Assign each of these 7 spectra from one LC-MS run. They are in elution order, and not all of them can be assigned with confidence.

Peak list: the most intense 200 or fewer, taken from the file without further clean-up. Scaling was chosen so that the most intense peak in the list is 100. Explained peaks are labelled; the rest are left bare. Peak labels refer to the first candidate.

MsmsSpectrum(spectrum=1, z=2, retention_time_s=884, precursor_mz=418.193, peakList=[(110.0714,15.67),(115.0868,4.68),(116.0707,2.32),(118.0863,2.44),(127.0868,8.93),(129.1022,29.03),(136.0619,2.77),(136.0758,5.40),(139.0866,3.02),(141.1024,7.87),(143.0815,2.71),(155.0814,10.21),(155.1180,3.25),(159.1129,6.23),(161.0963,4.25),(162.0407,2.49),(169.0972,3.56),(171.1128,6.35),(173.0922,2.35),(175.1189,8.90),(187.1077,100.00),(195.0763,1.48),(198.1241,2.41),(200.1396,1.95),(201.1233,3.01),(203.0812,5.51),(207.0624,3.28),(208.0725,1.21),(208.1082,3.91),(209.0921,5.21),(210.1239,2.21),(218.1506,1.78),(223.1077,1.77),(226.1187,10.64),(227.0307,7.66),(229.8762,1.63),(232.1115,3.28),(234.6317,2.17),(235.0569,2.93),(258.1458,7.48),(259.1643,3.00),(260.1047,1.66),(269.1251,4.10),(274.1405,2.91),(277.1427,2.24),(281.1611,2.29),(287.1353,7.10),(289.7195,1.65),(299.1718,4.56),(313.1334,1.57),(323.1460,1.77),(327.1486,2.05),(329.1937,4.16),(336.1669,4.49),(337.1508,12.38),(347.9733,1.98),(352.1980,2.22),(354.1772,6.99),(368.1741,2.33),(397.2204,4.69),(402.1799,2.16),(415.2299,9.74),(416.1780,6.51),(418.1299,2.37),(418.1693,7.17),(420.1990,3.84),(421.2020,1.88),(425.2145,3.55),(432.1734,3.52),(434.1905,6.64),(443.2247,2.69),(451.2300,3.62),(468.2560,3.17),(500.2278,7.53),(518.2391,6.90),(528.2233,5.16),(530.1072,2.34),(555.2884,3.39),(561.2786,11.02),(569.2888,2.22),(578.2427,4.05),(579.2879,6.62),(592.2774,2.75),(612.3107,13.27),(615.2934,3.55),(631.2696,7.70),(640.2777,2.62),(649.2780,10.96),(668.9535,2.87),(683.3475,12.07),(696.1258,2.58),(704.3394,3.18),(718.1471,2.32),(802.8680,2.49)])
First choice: no confident match

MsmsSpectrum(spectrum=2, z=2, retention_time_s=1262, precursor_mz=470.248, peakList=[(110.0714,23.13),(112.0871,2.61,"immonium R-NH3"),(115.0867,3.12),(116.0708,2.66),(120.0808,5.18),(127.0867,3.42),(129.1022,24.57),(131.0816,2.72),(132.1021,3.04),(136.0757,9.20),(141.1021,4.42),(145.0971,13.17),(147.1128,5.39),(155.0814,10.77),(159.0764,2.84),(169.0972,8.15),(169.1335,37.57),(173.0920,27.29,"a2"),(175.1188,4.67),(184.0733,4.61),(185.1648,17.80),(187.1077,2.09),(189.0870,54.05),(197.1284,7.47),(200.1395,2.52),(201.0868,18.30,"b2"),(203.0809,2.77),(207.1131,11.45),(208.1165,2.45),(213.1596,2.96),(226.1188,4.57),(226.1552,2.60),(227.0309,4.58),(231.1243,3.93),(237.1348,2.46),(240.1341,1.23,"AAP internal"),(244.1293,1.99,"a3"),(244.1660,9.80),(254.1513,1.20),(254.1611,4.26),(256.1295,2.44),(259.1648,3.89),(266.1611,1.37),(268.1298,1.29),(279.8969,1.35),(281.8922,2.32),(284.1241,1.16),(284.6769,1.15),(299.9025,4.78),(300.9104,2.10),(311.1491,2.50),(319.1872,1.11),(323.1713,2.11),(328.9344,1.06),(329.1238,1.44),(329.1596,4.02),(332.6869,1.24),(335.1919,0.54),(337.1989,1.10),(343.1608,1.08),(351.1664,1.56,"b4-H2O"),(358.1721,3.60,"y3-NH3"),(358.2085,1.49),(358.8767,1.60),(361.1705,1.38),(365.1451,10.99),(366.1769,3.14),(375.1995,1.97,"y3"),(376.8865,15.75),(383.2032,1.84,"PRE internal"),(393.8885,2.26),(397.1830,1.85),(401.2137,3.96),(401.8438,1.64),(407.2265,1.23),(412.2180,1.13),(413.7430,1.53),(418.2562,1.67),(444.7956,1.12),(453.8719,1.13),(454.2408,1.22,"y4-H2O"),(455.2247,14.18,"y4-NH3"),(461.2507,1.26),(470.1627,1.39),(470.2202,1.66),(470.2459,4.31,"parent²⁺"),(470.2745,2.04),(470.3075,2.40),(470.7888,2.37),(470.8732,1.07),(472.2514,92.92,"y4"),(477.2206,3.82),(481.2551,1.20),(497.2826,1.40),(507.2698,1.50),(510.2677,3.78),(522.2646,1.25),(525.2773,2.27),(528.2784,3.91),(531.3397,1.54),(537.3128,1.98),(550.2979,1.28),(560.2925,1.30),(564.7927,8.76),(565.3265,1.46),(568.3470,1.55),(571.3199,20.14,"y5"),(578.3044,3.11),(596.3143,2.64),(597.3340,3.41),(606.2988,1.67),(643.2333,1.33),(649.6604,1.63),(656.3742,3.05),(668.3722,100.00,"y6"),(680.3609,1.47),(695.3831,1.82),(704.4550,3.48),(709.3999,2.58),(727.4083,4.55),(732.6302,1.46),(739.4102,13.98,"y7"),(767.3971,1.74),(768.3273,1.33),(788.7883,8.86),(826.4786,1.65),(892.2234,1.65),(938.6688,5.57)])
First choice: EAAPVPREA
Conf.: probable
Molecular formula: C40H66N12O14 | Cleavages seen: 5 of 8 | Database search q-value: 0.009 | Organism: Homo sapiens

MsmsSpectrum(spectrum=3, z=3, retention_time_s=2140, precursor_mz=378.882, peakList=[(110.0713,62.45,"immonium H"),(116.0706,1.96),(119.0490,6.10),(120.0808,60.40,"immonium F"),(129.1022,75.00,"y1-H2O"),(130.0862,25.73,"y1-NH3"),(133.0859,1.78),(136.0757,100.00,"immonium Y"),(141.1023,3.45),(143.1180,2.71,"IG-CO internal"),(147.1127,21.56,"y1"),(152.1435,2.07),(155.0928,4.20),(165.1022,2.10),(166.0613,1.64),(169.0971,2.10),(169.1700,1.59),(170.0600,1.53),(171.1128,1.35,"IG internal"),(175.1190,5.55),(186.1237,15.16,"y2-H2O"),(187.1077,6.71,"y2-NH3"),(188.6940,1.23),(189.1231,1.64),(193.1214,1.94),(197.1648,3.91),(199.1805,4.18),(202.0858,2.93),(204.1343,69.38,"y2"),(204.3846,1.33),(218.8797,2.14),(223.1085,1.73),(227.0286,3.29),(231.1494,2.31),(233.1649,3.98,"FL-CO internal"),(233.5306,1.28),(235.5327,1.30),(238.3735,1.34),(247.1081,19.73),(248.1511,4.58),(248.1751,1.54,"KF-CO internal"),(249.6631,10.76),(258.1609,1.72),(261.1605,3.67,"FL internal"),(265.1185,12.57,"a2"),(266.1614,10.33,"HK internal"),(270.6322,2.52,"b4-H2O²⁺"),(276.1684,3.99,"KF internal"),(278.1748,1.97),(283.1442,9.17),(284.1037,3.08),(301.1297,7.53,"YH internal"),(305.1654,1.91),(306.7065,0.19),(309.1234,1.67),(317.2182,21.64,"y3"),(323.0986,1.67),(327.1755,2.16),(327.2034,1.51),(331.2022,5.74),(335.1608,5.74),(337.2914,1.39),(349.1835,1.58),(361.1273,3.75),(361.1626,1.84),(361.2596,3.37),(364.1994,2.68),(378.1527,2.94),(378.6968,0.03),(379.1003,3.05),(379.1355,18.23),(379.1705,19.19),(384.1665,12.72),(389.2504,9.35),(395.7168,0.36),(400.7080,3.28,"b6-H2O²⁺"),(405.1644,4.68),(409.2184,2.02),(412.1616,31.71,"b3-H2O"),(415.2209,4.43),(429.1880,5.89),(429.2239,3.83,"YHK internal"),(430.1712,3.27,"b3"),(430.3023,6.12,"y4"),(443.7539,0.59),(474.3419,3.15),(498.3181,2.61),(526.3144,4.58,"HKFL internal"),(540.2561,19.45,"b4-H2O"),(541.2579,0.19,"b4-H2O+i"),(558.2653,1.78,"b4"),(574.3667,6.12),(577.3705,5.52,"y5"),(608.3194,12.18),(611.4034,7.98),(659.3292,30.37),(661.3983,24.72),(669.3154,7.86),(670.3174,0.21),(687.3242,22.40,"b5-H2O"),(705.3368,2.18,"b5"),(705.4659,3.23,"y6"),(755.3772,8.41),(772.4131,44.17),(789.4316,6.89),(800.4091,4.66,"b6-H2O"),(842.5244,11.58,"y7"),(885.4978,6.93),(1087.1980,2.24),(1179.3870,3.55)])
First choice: EYHKFLIGK
Conf.: confident
Molecular formula: C55H83N13O13 | Cleavages seen: 7 of 8 | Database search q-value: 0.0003 | Organism: Homo sapiens

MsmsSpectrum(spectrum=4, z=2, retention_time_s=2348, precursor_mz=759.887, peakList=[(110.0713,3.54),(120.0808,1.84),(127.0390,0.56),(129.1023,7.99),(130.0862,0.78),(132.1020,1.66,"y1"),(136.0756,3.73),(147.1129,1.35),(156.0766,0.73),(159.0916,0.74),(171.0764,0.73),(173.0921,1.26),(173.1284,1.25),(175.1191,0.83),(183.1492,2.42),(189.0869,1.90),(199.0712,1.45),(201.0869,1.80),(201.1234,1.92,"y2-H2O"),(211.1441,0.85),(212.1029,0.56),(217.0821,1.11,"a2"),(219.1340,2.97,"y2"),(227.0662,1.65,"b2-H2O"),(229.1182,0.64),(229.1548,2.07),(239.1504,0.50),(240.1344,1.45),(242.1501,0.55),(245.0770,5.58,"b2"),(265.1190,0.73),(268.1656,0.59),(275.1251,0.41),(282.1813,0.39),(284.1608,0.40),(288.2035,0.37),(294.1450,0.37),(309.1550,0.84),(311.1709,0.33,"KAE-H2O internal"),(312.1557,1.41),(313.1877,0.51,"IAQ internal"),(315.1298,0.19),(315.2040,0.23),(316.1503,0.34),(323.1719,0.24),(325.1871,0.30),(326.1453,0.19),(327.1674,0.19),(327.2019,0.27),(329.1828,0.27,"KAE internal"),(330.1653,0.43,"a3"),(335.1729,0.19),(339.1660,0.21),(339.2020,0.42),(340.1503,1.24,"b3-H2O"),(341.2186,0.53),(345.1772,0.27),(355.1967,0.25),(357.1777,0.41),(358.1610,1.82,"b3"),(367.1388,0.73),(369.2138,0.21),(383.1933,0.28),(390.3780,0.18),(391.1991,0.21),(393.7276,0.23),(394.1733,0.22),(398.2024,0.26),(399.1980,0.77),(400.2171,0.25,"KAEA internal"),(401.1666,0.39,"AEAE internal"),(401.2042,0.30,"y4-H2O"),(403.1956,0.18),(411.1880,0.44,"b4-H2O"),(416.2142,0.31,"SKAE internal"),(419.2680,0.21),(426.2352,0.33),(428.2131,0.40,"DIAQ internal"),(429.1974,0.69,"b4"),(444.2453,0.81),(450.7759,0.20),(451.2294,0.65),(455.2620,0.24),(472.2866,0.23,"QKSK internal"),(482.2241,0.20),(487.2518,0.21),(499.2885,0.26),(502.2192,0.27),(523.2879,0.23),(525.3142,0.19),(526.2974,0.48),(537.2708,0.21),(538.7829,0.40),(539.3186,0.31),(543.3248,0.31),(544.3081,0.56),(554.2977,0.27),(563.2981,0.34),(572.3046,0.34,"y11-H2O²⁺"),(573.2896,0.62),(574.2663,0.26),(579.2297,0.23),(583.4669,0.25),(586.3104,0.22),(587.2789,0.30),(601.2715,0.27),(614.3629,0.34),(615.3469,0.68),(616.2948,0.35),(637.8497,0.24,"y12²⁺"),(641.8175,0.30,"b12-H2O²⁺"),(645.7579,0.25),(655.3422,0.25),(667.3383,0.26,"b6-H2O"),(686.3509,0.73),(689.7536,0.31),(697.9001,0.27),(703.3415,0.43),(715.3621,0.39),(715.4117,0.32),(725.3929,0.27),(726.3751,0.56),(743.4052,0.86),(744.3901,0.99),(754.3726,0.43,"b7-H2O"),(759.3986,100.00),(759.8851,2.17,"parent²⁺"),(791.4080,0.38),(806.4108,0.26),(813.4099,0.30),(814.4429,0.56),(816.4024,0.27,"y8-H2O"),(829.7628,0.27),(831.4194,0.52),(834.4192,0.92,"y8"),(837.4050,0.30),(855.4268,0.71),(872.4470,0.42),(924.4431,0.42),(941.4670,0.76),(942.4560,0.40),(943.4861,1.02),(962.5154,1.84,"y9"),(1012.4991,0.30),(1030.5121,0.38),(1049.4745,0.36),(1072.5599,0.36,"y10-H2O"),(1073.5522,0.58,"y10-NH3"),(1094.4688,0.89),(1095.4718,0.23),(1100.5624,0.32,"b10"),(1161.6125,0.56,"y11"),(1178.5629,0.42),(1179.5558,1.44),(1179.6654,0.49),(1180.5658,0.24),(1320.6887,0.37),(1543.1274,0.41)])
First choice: EDIAQKSKAEAESL
Conf.: confident
Molecular formula: C63H107N17O26 | Cleavages seen: 8 of 13 | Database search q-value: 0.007 | Organism: Homo sapiens

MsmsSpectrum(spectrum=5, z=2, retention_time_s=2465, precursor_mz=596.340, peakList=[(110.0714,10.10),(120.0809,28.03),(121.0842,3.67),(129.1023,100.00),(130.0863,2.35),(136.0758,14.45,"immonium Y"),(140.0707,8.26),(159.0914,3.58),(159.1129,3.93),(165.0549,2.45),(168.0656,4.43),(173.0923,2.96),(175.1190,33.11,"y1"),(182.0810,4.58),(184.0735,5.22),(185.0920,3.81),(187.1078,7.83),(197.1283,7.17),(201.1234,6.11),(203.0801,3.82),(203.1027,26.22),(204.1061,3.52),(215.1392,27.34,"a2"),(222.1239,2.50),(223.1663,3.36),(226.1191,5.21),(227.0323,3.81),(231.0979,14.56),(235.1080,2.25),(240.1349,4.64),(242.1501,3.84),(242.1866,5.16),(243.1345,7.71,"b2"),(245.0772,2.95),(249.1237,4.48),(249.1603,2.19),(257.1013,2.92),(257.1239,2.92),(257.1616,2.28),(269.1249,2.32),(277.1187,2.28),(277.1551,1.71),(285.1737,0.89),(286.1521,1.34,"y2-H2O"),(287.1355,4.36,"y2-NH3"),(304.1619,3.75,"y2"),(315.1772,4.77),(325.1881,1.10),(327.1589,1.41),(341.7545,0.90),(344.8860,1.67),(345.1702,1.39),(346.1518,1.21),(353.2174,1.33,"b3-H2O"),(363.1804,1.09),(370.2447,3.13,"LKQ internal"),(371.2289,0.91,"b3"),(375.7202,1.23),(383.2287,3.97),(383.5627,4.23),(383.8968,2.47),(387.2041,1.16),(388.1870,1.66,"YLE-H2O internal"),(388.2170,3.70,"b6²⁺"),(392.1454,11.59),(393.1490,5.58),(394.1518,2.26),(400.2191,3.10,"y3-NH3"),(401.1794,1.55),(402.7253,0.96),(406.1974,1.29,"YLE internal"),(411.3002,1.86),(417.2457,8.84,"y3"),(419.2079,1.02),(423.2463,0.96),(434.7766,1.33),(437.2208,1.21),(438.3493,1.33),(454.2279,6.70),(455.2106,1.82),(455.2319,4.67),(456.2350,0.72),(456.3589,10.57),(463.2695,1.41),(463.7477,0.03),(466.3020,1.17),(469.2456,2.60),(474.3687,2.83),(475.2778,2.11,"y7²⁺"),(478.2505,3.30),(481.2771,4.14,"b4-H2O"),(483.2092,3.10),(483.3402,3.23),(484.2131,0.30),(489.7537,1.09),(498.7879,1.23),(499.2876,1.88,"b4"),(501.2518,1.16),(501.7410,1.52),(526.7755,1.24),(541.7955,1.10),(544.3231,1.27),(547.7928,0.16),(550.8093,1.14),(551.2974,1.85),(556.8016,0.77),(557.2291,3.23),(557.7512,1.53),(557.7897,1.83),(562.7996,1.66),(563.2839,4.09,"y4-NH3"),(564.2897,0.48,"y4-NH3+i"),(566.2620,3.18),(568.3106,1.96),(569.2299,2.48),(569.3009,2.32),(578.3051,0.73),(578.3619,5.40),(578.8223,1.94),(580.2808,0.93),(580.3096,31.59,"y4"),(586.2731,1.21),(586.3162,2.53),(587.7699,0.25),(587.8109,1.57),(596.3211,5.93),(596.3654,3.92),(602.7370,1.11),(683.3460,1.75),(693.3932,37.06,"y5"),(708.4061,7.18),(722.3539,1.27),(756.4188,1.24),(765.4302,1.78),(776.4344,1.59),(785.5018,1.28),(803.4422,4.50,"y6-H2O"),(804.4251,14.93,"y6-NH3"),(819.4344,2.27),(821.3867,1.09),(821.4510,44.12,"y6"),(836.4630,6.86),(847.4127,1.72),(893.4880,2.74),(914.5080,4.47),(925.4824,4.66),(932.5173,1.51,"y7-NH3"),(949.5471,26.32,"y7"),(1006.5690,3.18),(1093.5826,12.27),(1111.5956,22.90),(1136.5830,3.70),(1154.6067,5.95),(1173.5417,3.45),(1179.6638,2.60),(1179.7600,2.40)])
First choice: ELKQLYLER
Conf.: confident
Molecular formula: C54H90N14O16 | Cleavages seen: 7 of 8 | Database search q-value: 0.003 | Organism: Homo sapiens

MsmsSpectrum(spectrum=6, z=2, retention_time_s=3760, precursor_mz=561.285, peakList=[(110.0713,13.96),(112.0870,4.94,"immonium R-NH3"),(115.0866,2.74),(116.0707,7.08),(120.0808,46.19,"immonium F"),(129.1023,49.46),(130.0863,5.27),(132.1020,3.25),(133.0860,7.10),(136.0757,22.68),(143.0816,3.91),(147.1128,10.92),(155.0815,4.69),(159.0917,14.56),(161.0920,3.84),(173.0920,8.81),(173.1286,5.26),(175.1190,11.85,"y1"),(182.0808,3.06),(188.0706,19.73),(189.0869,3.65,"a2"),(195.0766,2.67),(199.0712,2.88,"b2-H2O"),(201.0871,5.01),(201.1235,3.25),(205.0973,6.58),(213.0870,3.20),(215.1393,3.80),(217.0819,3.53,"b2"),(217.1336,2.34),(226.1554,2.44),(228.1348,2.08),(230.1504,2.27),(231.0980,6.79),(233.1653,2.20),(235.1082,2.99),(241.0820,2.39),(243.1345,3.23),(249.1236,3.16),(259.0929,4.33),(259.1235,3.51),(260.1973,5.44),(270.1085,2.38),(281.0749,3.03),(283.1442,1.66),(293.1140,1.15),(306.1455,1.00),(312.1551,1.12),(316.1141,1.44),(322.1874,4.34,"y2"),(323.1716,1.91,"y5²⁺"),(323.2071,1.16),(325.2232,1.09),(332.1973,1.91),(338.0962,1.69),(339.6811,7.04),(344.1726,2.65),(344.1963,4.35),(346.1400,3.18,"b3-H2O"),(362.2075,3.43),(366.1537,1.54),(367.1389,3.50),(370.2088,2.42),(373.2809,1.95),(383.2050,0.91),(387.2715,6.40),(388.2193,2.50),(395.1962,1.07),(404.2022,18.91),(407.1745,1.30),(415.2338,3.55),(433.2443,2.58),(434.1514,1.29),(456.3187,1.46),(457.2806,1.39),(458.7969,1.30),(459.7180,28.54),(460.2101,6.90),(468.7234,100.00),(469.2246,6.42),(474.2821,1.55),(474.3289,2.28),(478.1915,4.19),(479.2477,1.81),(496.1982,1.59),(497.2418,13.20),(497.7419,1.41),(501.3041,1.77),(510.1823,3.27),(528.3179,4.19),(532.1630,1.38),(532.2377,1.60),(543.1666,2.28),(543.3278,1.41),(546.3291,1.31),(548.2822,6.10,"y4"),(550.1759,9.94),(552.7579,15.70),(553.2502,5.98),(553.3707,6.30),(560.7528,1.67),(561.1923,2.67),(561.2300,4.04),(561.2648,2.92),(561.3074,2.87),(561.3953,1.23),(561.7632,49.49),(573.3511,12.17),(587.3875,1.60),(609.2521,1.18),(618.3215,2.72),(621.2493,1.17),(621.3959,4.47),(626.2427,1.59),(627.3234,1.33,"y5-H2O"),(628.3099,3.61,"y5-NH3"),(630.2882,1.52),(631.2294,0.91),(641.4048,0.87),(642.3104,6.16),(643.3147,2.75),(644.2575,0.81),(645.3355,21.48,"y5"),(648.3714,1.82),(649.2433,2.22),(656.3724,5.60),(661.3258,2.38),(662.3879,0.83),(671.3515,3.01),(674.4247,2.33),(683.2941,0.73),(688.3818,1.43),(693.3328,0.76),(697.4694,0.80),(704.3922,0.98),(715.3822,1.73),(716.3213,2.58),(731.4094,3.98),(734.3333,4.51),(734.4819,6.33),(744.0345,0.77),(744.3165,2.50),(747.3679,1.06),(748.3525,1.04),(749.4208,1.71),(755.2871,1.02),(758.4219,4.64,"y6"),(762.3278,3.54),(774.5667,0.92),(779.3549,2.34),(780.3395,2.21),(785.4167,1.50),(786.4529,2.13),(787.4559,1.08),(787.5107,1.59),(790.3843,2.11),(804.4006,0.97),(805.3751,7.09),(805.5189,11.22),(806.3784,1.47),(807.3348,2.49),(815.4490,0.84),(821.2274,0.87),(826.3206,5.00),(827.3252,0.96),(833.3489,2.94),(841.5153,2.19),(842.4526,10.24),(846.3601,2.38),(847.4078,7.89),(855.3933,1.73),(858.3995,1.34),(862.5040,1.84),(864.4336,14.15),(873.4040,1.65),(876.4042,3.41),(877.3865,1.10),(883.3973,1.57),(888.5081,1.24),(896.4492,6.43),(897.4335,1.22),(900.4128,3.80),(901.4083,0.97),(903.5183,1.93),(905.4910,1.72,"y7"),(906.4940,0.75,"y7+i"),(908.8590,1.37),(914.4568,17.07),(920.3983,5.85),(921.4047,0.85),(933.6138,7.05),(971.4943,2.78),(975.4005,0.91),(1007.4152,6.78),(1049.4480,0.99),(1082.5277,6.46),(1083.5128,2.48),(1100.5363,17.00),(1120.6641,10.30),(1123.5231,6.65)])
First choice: ESFLPPEFR
Conf.: probable
Molecular formula: C53H76N12O15 | Cleavages seen: 6 of 8 | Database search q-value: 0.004 | Organism: Homo sapiens

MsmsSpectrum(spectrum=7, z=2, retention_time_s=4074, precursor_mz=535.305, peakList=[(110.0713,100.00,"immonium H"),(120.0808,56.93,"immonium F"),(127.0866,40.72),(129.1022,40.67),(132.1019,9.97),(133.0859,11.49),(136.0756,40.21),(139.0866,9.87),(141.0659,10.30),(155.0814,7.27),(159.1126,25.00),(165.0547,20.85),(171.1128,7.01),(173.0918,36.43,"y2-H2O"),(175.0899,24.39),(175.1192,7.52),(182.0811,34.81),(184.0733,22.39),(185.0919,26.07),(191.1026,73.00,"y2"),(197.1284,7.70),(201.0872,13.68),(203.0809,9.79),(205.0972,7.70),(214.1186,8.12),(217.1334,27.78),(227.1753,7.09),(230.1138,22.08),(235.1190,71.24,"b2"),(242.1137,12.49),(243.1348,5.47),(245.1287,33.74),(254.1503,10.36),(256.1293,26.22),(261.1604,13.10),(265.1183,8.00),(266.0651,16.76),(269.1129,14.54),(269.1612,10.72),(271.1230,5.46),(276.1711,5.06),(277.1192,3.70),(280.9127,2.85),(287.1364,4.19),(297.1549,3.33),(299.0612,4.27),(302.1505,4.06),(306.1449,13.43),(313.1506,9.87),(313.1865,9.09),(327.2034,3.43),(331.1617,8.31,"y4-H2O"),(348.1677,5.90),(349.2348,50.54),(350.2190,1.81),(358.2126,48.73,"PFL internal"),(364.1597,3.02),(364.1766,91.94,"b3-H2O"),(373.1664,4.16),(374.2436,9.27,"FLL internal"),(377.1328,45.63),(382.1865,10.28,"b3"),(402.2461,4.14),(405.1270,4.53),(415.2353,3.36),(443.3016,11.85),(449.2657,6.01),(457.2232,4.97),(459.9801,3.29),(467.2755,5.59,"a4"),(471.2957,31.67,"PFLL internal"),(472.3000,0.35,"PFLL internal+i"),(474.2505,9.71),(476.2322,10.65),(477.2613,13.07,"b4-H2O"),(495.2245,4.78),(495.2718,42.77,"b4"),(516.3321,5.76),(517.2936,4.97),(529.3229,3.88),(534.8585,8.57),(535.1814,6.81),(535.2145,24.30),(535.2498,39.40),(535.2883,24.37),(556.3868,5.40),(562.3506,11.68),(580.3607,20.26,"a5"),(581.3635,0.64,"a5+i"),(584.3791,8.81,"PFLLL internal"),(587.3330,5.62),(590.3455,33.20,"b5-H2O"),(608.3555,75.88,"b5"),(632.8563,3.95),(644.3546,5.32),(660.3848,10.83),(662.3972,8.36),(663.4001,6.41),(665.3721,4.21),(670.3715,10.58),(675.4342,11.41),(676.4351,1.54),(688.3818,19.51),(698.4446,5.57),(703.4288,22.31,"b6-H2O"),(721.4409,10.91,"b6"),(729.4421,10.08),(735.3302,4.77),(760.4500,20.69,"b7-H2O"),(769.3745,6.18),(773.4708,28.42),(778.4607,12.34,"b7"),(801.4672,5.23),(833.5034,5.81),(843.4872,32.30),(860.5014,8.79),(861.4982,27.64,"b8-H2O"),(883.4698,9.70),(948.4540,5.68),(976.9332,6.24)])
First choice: HPFLLLGTTA
Conf.: confident
Molecular formula: C51H80N12O13 | Cleavages seen: 7 of 9 | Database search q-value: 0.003 | Organism: Homo sapiens

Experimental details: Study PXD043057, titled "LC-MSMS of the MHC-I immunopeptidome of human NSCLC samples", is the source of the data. Derived from Homo sapiens. The sample: material: lung tumor tissue; clinical group: non-small cell lung carcinoma; extract: MHC class I immunoprecipitation (W6/32), eluted peptides. The workflow contained no protease digestion step. Measurements were performed with orbitrap as the instrument.